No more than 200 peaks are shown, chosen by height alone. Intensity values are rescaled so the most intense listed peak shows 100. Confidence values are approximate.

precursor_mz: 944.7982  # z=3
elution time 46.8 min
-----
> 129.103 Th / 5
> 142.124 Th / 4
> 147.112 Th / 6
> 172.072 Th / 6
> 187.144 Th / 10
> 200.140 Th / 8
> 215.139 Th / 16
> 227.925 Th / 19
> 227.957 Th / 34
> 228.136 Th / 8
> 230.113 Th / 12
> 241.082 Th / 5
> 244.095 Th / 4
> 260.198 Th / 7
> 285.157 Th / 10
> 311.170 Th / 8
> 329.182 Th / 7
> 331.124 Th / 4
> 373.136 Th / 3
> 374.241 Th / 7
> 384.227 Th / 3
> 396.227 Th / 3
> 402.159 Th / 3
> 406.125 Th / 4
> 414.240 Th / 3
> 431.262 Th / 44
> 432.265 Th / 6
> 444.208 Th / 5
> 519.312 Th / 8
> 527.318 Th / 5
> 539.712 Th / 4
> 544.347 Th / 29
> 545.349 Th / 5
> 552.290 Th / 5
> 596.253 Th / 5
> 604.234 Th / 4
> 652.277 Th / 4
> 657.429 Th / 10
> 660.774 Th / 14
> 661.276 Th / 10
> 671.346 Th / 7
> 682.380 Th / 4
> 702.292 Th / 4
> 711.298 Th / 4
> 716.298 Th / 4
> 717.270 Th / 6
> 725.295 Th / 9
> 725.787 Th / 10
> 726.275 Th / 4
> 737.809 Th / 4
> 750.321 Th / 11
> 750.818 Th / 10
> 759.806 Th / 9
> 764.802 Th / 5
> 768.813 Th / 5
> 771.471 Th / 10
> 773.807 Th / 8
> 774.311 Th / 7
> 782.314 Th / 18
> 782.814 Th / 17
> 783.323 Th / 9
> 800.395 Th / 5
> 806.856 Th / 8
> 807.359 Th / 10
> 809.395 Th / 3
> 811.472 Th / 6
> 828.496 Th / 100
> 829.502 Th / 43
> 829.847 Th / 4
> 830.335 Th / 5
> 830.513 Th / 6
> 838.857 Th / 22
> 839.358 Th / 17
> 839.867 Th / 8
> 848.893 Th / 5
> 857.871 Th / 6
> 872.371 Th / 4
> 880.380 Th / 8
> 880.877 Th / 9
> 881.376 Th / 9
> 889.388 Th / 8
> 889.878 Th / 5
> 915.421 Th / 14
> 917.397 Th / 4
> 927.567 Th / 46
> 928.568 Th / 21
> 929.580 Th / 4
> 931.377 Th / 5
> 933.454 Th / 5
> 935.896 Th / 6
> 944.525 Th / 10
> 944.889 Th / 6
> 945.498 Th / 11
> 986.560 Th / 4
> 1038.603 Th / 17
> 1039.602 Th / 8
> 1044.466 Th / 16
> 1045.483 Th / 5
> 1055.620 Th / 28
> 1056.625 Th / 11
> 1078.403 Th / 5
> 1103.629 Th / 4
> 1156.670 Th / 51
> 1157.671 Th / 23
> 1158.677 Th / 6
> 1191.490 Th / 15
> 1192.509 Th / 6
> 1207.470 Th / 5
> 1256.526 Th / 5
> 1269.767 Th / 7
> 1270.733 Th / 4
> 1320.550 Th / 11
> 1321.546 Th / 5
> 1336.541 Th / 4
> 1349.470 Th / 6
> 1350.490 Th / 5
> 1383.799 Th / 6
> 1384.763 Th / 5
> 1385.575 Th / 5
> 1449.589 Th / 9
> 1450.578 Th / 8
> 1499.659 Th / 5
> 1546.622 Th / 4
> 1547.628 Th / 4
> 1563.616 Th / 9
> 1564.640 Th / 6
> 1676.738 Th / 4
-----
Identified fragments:
| m/z | ion |
|---|---|
| 147.112 | y1 |
| 260.198 | y2 |
| 374.241 | y3 |
| 431.262 | y4 |
| 544.347 | y5 |
| 657.429 | y6 |
| 771.471 | y7 |
| 828.496 | y8 |
| 927.567 | y9 |
| 1055.620 | y10 |
| 1156.670 | y11 |
| 1269.767 | y12 |
| 1383.799 | y13 |
| 215.139 | b2 |
| 329.182 | b3 |
| 444.208 | b4 |
| 671.346 | b6 |
| 800.395 | b7 |
| 915.421 | b8 |
| 1044.466 | b9 |
| 1191.490 | b10 |
| 596.253 | b10(2+) |
| 1320.550 | b11 |
| 660.774 | b11(2+) |
| 1449.589 | b12 |
| 725.295 | b12(2+) |
| 1563.616 | b13 |
| 782.314 | b13(2+) |
| 1676.738 | b14 |
| 838.857 | b14(2+) |
| 889.388 | b15(2+) |
| 129.103 | y1-H2O |
| 414.240 | y4-NH3 |
| 527.318 | y5-NH3 |
| 811.472 | y8-NH3 |
| 1038.603 | y10-NH3 |
| 311.170 | b3-H2O |
| 716.298 | b12-H2O(2+) |
| 1546.622 | b13-NH3 |
| 773.807 | b13-NH3(2+) |
| 829.847 | b14-H2O(2+) |
| 830.335 | b14-NH3(2+) |
| 880.380 | b15-H2O(2+) |
| 187.144 | a2 |
| 172.072 | int(GN) |
| 200.140 | int(NL-CO) |
| 228.136 | int(NL) |
| 230.113 | int(TQ) |
| 244.095 | int(EN) |
| 285.157 | int(QVG) |
| 331.124 | int(TND) |
| 373.136 | int(EEN) |
| 384.227 | int(VGNI) |
| 432.265 | y4 isotope |
| 545.349 | y5 isotope |
| 661.276 | b11(2+) isotope |
| 774.311 | b13-NH3(2+) isotope |
| 782.814 | b13(2+) isotope |
| 829.502 | y8 isotope |
| 839.358 | b14(2+) isotope |
| 839.867 | b14(2+) 2nd isotope |
| 880.877 | b15-H2O(2+) isotope |
| 881.376 | b15-H2O(2+) 2nd isotope |
| 928.568 | y9 isotope |
| 1039.602 | y10-NH3 isotope |
| 1056.625 | y10 isotope |
| 1157.671 | y11 isotope |
| 1158.677 | y11 2nd isotope |
| 1321.546 | b11 isotope |
| 1547.628 | b13-NH3 isotope |
First choice: ITNDAREDEM[Oxidation]EENLTQVGNILGNLK (99%)
Modified residues: oxidation on M10; Chemical formula: C116H194N34O46S; Monoisotopic mass: 2831.3607 Da; Bond coverage: 22 of 24; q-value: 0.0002; Neutral mass: 2831.373 Da; Order not shown by the fragments: I1-T2, A5-R6

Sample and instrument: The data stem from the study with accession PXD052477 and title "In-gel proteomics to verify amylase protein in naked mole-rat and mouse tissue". The study covers Mus musculus and Heterocephalus glaber. The sample: extract: in-gel tryptic digest. The protease here was trypsin. Mass spectrometer: Orbitrap Exploris 480. Fragmentation method: HCD.